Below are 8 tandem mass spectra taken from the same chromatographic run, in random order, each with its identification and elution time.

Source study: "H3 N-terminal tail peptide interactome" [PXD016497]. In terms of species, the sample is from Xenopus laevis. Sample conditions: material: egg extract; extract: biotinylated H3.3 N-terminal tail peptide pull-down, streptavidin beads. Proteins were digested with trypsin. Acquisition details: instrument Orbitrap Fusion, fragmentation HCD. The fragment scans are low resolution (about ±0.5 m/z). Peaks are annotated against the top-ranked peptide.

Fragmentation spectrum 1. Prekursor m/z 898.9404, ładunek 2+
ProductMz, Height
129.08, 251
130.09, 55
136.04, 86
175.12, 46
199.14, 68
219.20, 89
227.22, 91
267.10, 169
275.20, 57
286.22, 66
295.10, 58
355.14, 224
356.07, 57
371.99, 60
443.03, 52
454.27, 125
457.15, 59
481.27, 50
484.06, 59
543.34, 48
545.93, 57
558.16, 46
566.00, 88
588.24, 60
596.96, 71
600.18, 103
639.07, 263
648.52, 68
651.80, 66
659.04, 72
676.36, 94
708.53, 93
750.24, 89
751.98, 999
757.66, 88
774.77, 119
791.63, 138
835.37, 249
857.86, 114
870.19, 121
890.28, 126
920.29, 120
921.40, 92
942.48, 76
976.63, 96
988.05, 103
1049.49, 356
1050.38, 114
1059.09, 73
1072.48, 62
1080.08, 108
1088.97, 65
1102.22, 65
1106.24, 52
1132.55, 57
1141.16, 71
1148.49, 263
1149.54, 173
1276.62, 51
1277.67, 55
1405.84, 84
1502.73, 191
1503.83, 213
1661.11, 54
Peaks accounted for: y1 +R 175.12, y6 676.36, y8 +ED 920.29, y9 +E 1049.49, y10 +V 1148.49, y11 +K 1276.62, y11^2 639.07, y12 +E 1405.84, y13 +P 1502.73, y13^2 751.98, b2 +YM 295.10, y10-H2O^2 566.00, a2 267.10, y9 13C 1050.38, y10 13C 1149.54, y13 13C 1503.83
First choice: YMPEKVEEDTSSILR
Estimated confidence: firm
RT: 44.9 min

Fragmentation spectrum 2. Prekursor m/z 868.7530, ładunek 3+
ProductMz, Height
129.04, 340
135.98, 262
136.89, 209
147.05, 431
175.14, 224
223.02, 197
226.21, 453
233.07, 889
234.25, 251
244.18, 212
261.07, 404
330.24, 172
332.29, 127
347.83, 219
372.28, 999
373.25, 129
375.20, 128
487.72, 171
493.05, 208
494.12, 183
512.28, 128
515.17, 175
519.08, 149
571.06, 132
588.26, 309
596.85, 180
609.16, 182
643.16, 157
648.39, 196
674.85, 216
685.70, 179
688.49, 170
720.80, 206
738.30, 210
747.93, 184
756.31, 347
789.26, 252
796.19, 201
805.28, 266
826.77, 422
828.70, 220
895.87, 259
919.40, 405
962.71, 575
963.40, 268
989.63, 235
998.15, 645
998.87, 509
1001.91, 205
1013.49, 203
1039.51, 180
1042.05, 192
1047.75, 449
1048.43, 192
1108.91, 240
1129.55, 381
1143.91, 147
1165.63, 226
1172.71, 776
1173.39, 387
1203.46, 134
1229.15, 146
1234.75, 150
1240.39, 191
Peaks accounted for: y1 +K 147.05, y3 +PK 372.28, y6 +GVD 643.16, y10 1129.55, y11^2 +S 609.16, y16^2 919.40, y17^2 +S 962.71, y18^2 +A 998.15, y19^2 +V 1047.75, y21^2 +SY 1172.71, y22^2 +L 1229.15, b2 +FL 261.07, b13^2 738.30, b21^2 1165.63, y1-H2O 129.04, b12-H2O^2 685.70, a2 233.07, Imm-Y 135.98, y3 13C 373.25
First choice: FLSYVASFDENDSKTQEGVDPKK
Estimated confidence: firm
RT: 44.5 min

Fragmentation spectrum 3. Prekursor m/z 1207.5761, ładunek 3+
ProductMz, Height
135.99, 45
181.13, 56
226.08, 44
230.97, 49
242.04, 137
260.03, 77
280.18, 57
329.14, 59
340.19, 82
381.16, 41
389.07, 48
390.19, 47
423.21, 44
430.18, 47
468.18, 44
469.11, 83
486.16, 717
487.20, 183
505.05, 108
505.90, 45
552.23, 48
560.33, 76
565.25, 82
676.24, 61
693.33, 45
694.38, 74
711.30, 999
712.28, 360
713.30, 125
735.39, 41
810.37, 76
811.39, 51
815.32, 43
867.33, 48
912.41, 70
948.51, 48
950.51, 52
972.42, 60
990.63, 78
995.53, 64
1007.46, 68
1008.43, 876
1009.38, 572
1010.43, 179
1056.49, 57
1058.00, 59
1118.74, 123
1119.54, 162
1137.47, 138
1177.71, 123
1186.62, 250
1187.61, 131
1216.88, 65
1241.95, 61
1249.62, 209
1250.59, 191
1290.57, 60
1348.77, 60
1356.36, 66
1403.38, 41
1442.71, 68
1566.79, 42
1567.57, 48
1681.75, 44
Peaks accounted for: y3 +NQK 389.07, y4 +P 486.16, y6 +PQ 711.30, y7 +V 810.37, y9 +PT 1008.43, y9^2 505.05, y11 +LQ 1249.62, y12 +V 1348.77, b3 +TSA 260.03, b4 +Y 423.21, b5 +E 552.23, b8 +SID 867.33, b12 1290.57, b15 +LYD 1681.75, b20^2 1137.47, b21^2 +V 1186.62, y4-H2O 468.18, y4-NH3 469.11, y6-H2O 693.33, y10-NH3 1119.54, b3-H2O 242.04, b21-H2O^2 1177.71, Imm-Y 135.99, y4 13C 487.20, y6 13C 712.28, y7 13C 811.39, y9 13C 1009.38, y11 13C 1250.59
First choice: TSAYESIDQHGTLYDNFTDNVLQPTVPQPNQK
Estimated confidence: firm
RT: 77.5 min

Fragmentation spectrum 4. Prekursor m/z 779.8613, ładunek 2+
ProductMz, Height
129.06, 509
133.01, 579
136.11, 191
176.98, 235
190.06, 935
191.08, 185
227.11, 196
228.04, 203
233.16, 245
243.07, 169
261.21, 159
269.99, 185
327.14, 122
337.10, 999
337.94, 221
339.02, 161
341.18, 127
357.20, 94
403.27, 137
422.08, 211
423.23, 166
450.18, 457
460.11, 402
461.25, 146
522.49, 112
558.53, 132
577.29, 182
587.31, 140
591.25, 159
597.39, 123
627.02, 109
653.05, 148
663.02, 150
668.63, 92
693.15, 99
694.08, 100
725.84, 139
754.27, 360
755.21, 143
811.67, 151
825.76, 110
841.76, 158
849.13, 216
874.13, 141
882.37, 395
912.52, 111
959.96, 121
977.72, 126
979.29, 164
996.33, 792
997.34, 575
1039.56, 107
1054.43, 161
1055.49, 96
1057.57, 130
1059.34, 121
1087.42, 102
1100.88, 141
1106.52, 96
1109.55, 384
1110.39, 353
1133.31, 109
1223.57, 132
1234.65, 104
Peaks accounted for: y5 403.27, y6 +G 460.11, y7 +M 591.25, y8 +Y 754.27, y9 +Q 882.37, y10 +N 996.33, y11 +I 1109.55, b1 +[Acetyl]-M[Oxidation] 190.06, b2 +F 337.10, b3 +L 450.18, Imm-Y 136.11, y6 13C 461.25, y8 13C 755.21, y10 13C 997.34
First choice: [Acetyl]-M[Oxidation]FLINQYMGGGGGR
Estimated confidence: firm
RT: 104.0 min

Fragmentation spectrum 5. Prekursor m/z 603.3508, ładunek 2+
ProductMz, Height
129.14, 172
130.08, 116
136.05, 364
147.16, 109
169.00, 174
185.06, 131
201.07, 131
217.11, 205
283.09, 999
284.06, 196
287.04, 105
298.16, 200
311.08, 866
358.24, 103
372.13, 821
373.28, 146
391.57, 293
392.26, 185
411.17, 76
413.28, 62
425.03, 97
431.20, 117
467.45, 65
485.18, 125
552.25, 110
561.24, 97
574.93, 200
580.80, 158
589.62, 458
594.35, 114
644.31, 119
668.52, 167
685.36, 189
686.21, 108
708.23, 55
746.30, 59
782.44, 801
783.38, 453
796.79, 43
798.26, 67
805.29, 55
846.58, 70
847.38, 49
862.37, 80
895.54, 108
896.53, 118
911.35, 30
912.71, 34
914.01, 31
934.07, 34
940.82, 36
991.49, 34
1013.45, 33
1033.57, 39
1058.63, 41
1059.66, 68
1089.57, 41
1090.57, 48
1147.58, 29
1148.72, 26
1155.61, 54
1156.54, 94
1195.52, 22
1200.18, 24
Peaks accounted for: y1 +K 147.16, y4 +PGA 372.13, y5 +L 485.18, y7 +SL 685.36, y8 +P 782.44, y9 +L 895.54, y10 +Y 1058.63, b2 +FY 311.08, b10 1059.66, y1-H2O 129.14, y2-NH3 201.07, a2 283.09, precursor-H2O^2 594.35, Imm-Y 136.05, y4 13C 373.28, y7 13C 686.21, y8 13C 783.38
First choice: FYLPSLLPGAK
Estimated confidence: firm
RT: 83.6 min

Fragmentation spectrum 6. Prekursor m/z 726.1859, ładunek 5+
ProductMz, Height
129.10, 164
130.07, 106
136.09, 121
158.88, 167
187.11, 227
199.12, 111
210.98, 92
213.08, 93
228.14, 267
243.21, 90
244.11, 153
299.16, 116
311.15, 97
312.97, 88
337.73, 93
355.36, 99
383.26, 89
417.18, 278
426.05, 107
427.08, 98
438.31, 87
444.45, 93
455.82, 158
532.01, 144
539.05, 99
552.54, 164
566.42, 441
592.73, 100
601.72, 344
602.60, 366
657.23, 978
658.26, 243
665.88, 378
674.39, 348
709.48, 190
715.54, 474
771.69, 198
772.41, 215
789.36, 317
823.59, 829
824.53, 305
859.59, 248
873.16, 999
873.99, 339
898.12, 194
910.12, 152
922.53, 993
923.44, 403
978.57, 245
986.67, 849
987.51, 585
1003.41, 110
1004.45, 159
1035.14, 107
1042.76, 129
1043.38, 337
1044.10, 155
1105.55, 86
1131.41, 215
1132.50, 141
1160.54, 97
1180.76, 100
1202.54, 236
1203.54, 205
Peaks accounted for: y3 +NRK 417.18, y4 +D 532.01, y6 +AA 674.39, y6^2 337.73, y7 +D 789.36, y9 +DV 1003.41, y11 +GA 1131.41, y11^2 566.42, y12 +A 1202.54, y12^2 601.72, y13^2 +Q 665.88, y14^2 +V 715.54, y21^2 1105.55, y30^3 1044.10, b8^2 455.82, b14^2 709.48, b16^2 +LD 823.59, b17^2 +V 873.16, b18^2 +V 922.53, b19^2 +Q 986.67, b20^2 +L 1043.38, y1-H2O 129.10, b4-H2O 383.26, Imm-W 158.88, y11 13C 1132.50, y12 13C 1203.54
First choice: KGNTPLWLAANGGHLDVVQLLVQAGADVDAADNRK
Estimated confidence: firm
RT: 95.3 min

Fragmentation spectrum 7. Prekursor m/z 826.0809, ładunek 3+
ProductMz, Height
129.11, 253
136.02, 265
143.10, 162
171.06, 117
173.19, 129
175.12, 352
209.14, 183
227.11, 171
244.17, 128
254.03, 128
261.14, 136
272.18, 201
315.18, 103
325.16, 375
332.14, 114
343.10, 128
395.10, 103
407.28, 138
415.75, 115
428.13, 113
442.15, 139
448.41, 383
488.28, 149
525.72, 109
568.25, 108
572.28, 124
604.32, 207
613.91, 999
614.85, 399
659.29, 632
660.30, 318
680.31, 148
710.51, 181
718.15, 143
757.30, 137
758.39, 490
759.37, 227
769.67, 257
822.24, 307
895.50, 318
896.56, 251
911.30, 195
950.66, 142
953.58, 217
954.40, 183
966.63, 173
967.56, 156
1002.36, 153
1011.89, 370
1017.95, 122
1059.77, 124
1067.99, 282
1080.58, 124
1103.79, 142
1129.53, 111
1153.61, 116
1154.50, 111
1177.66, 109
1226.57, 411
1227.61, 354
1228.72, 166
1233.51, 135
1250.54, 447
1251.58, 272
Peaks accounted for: y1 +R 175.12, y4 +FLH 572.28, y5 +S 659.29, y6 +V 758.39, y7 +H 895.50, y7^2 448.41, y8 +A 966.63, y9 +Y 1129.53, y10 +P 1226.57, y10^2 613.91, y16^2 953.58, y18^2 +LD 1067.99, y20^2 +TA 1153.61, y20^3 769.67, b2 +GL 171.06, b3 +T 272.18, b4 +A 343.10, b11^2 568.25, b12 +D 1250.54, b3-H2O 254.03, b4-H2O 325.16, a2 143.10, a3 244.17, a4 315.18, Imm-Y 136.02, y5 13C 660.30, y6 13C 759.37, y10 13C 1227.61, b12 13C 1251.58
First choice: GLTALDKDSFSDPYAHVSFLHR
Estimated confidence: firm
RT: 59.4 min

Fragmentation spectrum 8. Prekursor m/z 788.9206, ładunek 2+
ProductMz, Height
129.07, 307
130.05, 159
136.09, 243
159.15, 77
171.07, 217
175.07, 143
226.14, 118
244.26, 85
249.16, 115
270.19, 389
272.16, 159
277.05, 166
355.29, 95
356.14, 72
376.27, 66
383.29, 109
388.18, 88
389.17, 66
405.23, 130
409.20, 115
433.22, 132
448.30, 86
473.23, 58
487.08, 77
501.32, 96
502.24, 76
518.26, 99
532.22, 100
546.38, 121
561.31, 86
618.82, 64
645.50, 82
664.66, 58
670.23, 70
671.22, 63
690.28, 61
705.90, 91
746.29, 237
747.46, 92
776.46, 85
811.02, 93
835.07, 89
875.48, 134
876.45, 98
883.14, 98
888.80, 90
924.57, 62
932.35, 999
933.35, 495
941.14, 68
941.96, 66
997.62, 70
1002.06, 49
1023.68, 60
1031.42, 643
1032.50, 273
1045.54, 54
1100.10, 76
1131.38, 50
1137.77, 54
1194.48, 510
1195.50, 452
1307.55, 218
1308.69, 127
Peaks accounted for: y1 +R 175.07, y4 +GSE 448.30, y5 +I 561.31, y7 +GQ 746.29, y8 +E 875.48, y9 +G 932.35, y10 +V 1031.42, y11 +Y 1194.48, y12 +L 1307.55, b2 +IG 171.07, b3 +V 270.19, b4 +L 383.29, b5 +Y 546.38, a4 355.29, a5 518.26, b6 or y12-H2O^2 645.50, Imm-Y 136.09, y7 13C 747.46, y9 13C 933.35, y10 13C 1032.50, y11 13C 1195.50, y12 13C 1308.69
First choice: IGVLYVGEGQIGSER
Estimated confidence: firm
RT: 58.1 min